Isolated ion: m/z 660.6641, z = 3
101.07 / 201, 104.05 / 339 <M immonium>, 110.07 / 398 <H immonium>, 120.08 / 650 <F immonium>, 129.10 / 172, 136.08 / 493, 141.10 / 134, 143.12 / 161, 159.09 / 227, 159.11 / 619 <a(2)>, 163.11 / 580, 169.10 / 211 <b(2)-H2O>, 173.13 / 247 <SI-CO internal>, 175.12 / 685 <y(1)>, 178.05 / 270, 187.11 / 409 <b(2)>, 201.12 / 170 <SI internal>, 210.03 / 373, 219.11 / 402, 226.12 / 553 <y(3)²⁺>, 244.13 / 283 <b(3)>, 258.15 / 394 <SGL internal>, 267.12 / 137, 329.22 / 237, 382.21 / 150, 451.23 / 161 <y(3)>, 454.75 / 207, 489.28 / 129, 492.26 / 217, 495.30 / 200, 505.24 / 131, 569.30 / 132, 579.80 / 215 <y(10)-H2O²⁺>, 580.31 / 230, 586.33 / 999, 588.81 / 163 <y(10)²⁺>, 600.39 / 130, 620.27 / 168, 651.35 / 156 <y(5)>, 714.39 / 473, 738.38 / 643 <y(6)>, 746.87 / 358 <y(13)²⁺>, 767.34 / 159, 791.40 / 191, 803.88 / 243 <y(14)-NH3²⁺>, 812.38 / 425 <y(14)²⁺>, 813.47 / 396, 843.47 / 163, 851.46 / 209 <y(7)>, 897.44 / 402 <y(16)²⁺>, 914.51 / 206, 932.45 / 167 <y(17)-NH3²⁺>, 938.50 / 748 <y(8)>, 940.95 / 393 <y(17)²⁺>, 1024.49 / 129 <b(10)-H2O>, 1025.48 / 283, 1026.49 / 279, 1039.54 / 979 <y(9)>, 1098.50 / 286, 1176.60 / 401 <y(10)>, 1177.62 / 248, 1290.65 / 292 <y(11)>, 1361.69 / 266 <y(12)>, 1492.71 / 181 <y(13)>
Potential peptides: {"VSGLMMANHTSISSLFER": 0.90}
Mods: none; Formula: C84H138N24O27S2; Calculated mass: 1978.9605 Da; Mass error: +5.0 ppm; Matched intensity: 57%; Bonds covered: 15 of 17; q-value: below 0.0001; From protein: Tubulin gamma-1 chain (TUBG1, P23258); Protein positions: 373-390; Measured neutral mass: 1978.970 Da

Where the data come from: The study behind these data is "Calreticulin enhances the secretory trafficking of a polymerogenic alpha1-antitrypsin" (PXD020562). The sample was prepared from Homo sapiens. Recorded for this sample: strain: Huh7.5; material: hepatoma cells; treatment: transfected with eYFP-ATZ; extract: GFP-Trap pull-down of eYFP-ATZ. Digestion of the proteins employed trypsin. The experiment used HCD for fragmentation.